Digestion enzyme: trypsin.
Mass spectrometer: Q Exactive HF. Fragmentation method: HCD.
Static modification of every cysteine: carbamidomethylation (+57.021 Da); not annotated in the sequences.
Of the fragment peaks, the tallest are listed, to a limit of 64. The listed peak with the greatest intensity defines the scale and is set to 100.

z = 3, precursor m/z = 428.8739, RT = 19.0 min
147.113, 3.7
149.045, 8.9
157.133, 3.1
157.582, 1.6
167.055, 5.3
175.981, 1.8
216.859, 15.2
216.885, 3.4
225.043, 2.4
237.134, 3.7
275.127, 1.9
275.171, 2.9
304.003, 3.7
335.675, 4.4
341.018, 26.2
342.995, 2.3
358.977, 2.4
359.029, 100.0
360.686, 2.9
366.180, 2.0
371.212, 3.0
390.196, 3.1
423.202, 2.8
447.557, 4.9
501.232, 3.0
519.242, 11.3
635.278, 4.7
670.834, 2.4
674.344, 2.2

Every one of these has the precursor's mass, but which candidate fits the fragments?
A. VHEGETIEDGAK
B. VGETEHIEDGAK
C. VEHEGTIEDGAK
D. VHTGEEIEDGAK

VHEGETIEDGAK (A). Matches (b and y ions) = 7 for A, 4 for B, 5 for C and 5 for D.

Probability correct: 99%
Fragment matches: 147.113: y1 | 237.134: b2 | 275.171: y3 | 366.180: b3 | 390.196: y4 | 423.202: b4 | 501.232: y5-H2O | 519.242: y5 | 635.278: b6-H2O